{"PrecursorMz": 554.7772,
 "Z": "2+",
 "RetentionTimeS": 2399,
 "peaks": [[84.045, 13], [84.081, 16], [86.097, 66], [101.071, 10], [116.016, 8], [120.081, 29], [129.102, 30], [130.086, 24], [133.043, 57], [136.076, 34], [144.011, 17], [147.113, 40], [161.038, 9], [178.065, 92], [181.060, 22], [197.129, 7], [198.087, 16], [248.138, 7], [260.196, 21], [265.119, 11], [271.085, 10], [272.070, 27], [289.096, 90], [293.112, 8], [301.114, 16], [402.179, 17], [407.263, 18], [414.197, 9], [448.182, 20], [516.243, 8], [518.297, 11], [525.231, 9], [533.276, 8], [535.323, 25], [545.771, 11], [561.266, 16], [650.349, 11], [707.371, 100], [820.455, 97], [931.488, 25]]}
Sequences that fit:
#1 C(+57.02)QLGDQFLK	0.99
Modified residues: carbamidomethylation on C1; Theoretical neutral mass: 1107.5383 Da; Error: +1.4 ppm; Matched intensity: 74%; Bonds covered: 7 of 8; Precursor neutral mass: 1107.540 Da
Fragment annotation: 707.37 -> y6; 820.46 -> y7; 289.10 -> b2; 86.10 -> imm(L/I); 133.04 -> a1; 147.11 -> y1; 129.10 -> y1-H2O; 120.08 -> imm(F); 272.07 -> b2-NH3; 931.49 -> y8-NH3; 535.32 -> y4; 130.09 -> y1-NH3; 260.20 -> y2; 448.18 -> GDQF internal; 407.26 -> y3; 402.18 -> b3; 301.11 -> GDQ internal; 84.08 -> imm(K-NH3); 84.05 -> imm(Q-NH3); 545.77 -> precursor-H2O^2+; 650.35 -> y5; 518.30 -> y4-NH3; 271.09 -> b2-H2O; 101.07 -> imm(Q); 414.20 -> QLGD internal

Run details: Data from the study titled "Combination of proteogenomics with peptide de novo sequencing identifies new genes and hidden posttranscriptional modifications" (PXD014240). The sample derives from Sordaria macrospora. Sample conditions: strain: R19027 (wild type); genotype: wild type; genome: PRJNA391581; material: mycelium; time: 7 days; medium: BMM liquid medium; method: trypsin digestion, pH 8. The peptides come from proteins digested with trypsin.